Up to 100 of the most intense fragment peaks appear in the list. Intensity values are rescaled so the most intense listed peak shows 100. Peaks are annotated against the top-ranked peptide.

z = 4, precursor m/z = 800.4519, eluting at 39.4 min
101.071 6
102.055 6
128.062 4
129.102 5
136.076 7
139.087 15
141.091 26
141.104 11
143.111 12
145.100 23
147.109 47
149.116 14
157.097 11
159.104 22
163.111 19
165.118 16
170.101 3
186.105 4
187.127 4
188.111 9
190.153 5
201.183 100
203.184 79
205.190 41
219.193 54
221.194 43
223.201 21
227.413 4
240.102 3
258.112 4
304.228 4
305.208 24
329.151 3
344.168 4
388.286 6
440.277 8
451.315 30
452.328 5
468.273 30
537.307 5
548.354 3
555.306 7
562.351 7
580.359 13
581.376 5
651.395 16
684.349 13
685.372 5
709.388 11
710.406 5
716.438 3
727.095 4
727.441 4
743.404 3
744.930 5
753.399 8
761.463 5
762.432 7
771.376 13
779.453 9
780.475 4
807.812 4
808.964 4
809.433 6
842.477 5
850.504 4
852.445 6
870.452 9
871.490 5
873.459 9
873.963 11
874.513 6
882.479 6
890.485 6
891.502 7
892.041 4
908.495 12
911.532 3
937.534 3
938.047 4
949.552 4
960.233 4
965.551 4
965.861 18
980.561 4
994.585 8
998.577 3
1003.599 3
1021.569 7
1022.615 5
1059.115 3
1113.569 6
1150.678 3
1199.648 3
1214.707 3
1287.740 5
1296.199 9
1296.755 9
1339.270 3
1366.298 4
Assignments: 451.315 (y1); 580.359 (y2); 651.395 (y3); 779.453 (y4); 908.495 (y5); 1021.569 (y6); 727.441 (y7²⁺); 891.502 (y10²⁺); 1214.707 (y13²⁺); 468.273 (b1); 555.306 (b2); 684.349 (b3); 771.376 (b4); 870.452 (b5); 709.388 (b7²⁺); 873.459 (b10²⁺); 562.351 (y2-H2O); 762.432 (y4-NH3); 890.485 (y5-H2O); 852.445 (b5-H2O); 440.277 (a1); 101.071 (imm Q); 102.055 (imm E); 136.076 (imm Y); 873.963 (b10²⁺ isotope)
Likeliest peptide: [iTRAQ8plex]-YSESVK[iTRAQ8plex]DAQEK[iTRAQ8plex]LEQAEK[iTRAQ8plex]
Conf.: 0.99
Modified residues: an iTRAQ 8-plex tag on the N-terminus, an iTRAQ 8-plex tag on K6, an iTRAQ 8-plex tag on K11 and an iTRAQ 8-plex tag on K17
Chemical formula: C112[13C]28H232N34[15N]4O45
Theoretical neutral mass: 3197.7855 Da
Error: -2.2 ppm
Matched intensity: 23%
Protein: Tropomyosin alpha-4 chain (TPM2, A0A8C2P9W8)
Location: 197-213
Order not fixed by the main ion series: K6-D7, A8-E10

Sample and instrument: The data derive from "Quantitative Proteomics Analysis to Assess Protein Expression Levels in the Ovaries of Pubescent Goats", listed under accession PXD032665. Sample from Capra hircus. Proteolysis was carried out with trypsin. Instrument = Q Exactive HF.